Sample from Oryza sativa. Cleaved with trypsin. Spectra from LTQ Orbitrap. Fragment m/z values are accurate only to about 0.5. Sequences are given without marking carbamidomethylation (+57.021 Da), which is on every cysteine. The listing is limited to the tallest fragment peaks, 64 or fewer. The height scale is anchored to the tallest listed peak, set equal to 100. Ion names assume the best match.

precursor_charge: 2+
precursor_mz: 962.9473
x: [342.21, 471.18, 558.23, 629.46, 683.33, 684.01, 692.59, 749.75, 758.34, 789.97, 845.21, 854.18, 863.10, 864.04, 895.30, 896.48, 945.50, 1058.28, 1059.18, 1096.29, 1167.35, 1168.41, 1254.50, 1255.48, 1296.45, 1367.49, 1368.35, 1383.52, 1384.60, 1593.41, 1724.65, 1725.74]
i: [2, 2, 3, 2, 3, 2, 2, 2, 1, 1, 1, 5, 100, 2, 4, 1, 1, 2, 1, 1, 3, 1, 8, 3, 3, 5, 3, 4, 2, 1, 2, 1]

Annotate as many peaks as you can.
558.23 = y(5), 758.34 = y(7) +EA, 895.30 = y(8) +H, 1058.28 = y(9) +Y, 1254.50 = y(11) +PV, 1383.52 = y(12) +E, 749.75 = y(13)++ +D, 1724.65 = y(15) +PE, 863.10 = y(15)++, 1167.35 = b(10), 1296.45 = b(11) +E, 1367.49 = b(12) +A, 683.33 = y(12)-H2O++, 896.48 = y(8) isotope, 1059.18 = y(9) isotope, 1168.41 = b(10) isotope, 1255.48 = y(11) isotope, 1368.35 = b(12) isotope, 1384.60 = y(12) isotope, 1725.74 = y(15) isotope

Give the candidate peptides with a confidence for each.
- TVPEDEPVYHEAPEGQK - 0.99

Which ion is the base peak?
m/z 863.10 is identified as y(15)++, representing the last 15 residues (PEDEPVYHEAPEGQK), charge 2+.

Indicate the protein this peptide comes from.
Os05g0501700 protein (Os05g0501700, Q0DGY7), residues 250 to 266.

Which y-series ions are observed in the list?
y5, y7, y8, y9, y11, y12, y13 and y15.

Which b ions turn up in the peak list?
b10, b11 and b12.